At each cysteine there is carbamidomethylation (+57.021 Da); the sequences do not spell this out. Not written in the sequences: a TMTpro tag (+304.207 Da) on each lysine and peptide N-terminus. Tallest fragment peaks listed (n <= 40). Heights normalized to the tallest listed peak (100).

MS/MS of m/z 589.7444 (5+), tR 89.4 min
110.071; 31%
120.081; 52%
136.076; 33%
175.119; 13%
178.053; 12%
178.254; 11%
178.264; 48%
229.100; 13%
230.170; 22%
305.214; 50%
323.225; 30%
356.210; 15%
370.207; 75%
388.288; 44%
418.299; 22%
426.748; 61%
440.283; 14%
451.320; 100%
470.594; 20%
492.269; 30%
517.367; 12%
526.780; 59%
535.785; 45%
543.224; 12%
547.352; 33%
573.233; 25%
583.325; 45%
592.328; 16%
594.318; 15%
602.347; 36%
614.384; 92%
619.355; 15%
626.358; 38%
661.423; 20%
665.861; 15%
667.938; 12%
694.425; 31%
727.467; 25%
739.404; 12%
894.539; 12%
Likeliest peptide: EPAHLMSLFGGKPMIIYK
Confidence: 0.98
PTMs: only the fixed ones
Elemental formula: C119[13C]21H225N25[15N]6O32S2
Theoretical neutral mass: 2943.6900 Da
Error: -1.5 ppm
Backbone bonds with an ion: 11 of 17
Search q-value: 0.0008
Protein's organism: Mus musculus
Matched peaks: 110.071 = imm H, 120.081 = imm F, 136.076 = imm Y, 229.100 = int(PM), 305.214 = whole tag, 370.207 = b4 2+, 426.748 = b5 2+, 451.320 = y1, 492.269 = b6 2+, 526.780 = b7-H2O 2+, 535.785 = b7 2+, 547.352 = int(GGK), 583.325 = b8-H2O 2+, 592.328 = b8 2+, 602.347 = b3, 614.384 = y2, 626.358 = b12 3+, 665.861 = b9 2+, 694.425 = int(FGGK), 727.467 = y3, 739.404 = b4

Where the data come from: The specimen is from Mus musculus. Sample details: material: heart. Peptides were produced with trypsin as the protease. The spectra come from Orbitrap Fusion Lumos, and fragmentation was by HCD.